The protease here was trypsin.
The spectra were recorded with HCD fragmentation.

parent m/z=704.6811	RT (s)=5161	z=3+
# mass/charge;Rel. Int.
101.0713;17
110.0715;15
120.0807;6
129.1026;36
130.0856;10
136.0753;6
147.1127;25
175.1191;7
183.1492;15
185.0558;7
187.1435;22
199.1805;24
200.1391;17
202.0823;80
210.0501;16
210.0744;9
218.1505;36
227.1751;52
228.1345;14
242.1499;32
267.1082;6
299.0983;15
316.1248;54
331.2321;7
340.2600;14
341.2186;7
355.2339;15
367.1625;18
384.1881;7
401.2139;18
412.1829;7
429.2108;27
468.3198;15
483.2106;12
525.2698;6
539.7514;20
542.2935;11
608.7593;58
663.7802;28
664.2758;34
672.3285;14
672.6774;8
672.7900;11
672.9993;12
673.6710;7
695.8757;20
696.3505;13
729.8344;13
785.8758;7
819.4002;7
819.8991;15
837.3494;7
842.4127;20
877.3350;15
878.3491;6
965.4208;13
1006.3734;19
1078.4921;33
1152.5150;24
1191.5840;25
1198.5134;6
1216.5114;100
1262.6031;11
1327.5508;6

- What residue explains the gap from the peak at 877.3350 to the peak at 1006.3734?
  With a residue mass of 129.0426, glutamate (E) matches the gap of 129.0384.

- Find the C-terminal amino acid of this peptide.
  Lysine, written K.

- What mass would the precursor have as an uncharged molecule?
  Take the m/z, subtract 1.00728, multiply what remains by 3, and you get 2111.021 Da.

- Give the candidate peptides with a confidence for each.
  SNNILLLQPIESDDM(ox)EHK
How sure: 99%

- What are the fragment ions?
  101.0713 -> immonium Q; 110.0715 -> immonium H; 129.1026 -> y(1)-H2O; 130.0856 -> y(1)-NH3; 147.1127 -> y(1); 185.0558 -> b(2)-NH3; 199.1805 -> internal IL-CO; 200.1391 -> internal NI-CO; 202.0823 -> b(2); 227.1751 -> internal IL; 228.1345 -> internal NI; 242.1499 -> internal LQ; 267.1082 -> internal EH; 299.0983 -> b(3)-NH3; 316.1248 -> b(3); 340.2600 -> internal ILL; 341.2186 -> internal NIL; 355.2339 -> internal LLQ; 401.2139 -> a(4); 412.1829 -> b(4)-NH3; 429.2108 -> b(4); 468.3198 -> internal LLLQ; 525.2698 -> b(5)-NH3; 542.2935 -> b(5); 608.7593 -> y(10)^2; 663.7802 -> y(11)-H2O^2; 664.2758 -> y(11)-NH3^2; 672.7900 -> y(11)^2; 785.8758 -> y(13)^2; 842.4127 -> y(14)^2; 877.3350 -> y(7); 1006.3734 -> y(8); 1152.5150 -> y(10)-CH4SO; 1198.5134 -> y(10)-H2O; 1216.5114 -> y(10); 1327.5508 -> y(11)-NH3

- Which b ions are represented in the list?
  b2, b3, b4 and b5.

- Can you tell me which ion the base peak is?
  The ion y(10) accounts for m/z 1216.5114: the last 10 residues (PIESDDMEHK), charge 1+.

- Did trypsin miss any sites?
  None.